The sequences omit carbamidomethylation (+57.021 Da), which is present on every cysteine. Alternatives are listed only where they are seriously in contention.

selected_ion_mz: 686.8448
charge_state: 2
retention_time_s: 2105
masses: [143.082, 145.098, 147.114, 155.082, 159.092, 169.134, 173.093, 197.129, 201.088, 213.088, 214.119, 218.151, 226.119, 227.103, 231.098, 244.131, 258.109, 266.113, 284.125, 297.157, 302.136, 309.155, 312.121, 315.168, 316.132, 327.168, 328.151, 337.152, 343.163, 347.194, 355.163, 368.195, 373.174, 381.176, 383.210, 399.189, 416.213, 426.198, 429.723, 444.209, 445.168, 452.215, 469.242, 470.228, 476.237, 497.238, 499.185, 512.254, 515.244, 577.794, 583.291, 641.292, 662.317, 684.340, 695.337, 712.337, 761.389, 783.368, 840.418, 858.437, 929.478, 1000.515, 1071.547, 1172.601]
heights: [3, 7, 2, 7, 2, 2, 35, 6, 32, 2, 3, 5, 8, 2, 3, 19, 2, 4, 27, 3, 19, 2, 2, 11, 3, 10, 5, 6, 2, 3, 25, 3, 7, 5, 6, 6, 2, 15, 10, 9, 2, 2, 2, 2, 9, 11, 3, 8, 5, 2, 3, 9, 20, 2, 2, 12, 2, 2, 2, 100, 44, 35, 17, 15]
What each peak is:
147.114	y1
218.151	y2
347.194	y3
476.237	y4
662.317	y5
761.389	y6
858.437	y7
429.723	y7 2+
929.478	y8
1000.515	y9
1071.547	y10
1172.601	y11
201.088	b2
302.136	b3
373.174	b4
444.209	b5
515.244	b6
577.794	y11-H2O 2+
284.125	b3-H2O
355.163	b4-H2O
426.198	b5-H2O
497.238	b6-H2O
173.093	a2
416.213	a5
143.082	int AA
169.134	int PV-CO
197.129	int PV
213.088	int ET-H2O
214.119	int AAA
226.119	int TAA-H2O
231.098	int ET
244.131	int TAA
315.168	int TAAA
316.132	int WE
383.210	int PVW
512.254	int PVWE
641.292	int PVWEE
712.337	int PVWEEA
159.092	Imm-W
Plausible peptides:
1) AETAAAPVWEEAK - 0.99
Elemental formula: C61H93N15O21
Monoisotopic mass: 1371.6670 Da
Precursor error: +5.8 ppm
Matched intensity: 86%
Bond coverage: 11 of 12
Measured neutral mass: 1371.675 Da
Order not shown by the fragments: A1-E2

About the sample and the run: Organism(s): Homo sapiens. The fragmentation method was HCD.